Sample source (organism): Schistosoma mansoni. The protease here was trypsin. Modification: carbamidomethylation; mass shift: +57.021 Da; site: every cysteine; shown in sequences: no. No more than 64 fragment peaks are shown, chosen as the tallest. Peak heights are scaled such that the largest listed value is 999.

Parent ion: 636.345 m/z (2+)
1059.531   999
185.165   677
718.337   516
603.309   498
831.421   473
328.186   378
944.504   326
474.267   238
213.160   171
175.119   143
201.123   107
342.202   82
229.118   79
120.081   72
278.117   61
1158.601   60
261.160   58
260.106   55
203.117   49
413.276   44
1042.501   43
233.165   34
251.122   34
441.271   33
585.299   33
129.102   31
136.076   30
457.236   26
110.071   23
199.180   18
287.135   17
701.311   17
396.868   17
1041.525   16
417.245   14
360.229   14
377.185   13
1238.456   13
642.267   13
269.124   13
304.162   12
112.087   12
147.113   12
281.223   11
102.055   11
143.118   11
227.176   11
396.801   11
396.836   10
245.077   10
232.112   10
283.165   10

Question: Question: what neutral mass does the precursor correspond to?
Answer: Multiplying (m/z − 1.00728) by 2 gives a neutral mass of 1270.675 Da.

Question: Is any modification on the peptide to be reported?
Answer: No modifications to list.

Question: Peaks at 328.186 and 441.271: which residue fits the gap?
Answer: The match is leucine or isoleucine (L/I): gap 113.085, residue mass 113.084.

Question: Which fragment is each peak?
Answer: y1 at 175.119; y2 at 304.162; y3 at 417.245; y4 at 474.267; y5 at 603.309; y6 at 718.337; y7 at 831.421; y8 at 944.504; y9 at 1059.531; y10 at 1158.601; b2 at 213.160; b3 at 328.186; b4 at 441.271; y2-NH3 at 287.135; y4-NH3 at 457.236; y5-H2O at 585.299; y6-NH3 at 701.311; y9-H2O at 1041.525; y9-NH3 at 1042.501; a2 at 185.165; a4 at 413.276; int. LL-CO at 199.180; int. DL-CO at 201.123; int. LL at 227.176; int. DL at 229.118; int. DE at 245.077; int. DLL at 342.202; imm. E at 102.055; imm. R-NH3 at 112.087

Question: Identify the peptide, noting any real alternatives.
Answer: LVDLLDEGLER (0.99)

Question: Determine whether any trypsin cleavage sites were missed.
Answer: No missed cleavages.